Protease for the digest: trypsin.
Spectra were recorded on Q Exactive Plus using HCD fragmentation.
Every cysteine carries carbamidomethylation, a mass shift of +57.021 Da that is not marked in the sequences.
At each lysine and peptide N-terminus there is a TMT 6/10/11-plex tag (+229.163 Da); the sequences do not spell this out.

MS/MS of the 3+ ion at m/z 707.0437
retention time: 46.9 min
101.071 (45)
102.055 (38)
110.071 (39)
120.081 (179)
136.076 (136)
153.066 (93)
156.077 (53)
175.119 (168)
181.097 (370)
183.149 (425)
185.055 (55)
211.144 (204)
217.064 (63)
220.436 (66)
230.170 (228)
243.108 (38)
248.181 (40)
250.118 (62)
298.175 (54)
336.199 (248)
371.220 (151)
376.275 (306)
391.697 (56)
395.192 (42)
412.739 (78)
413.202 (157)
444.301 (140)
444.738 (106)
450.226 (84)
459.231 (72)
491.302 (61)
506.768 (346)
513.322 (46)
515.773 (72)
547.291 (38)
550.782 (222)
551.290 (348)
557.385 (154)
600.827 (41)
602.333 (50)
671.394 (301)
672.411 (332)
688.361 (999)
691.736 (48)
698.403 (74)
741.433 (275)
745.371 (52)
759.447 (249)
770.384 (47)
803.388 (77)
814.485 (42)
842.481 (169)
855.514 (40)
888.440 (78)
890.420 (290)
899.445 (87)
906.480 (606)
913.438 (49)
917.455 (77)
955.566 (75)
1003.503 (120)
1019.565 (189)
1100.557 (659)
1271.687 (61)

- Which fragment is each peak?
  102.055,immonium E
175.119,y1
183.149,internal IP-CO
211.144,internal IP
230.170,tag ion
298.175,internal PLS
413.202,internal PLSD
444.301,b2
550.782,y10++
557.385,b3
672.411,b4
688.361,y6
741.433,b5-H2O
759.447,b5
803.388,y7
842.481,b6-CH4SO
890.420,y8
906.480,b6
955.566,b7-CH4SO
1003.503,y9
1019.565,b7
1100.557,y10

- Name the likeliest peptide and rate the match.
  TILDSM(+15.99)IPLSDPSSLER (0.99)

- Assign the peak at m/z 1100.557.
  m/z 1100.557 is assigned as y10, that is, the last 10 residues (PLSDPSSLER), charge 1+.

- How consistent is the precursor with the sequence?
  The error is +0.5 ppm, given a calculated m/z of 707.0433.

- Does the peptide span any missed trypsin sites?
  Zero missed sites.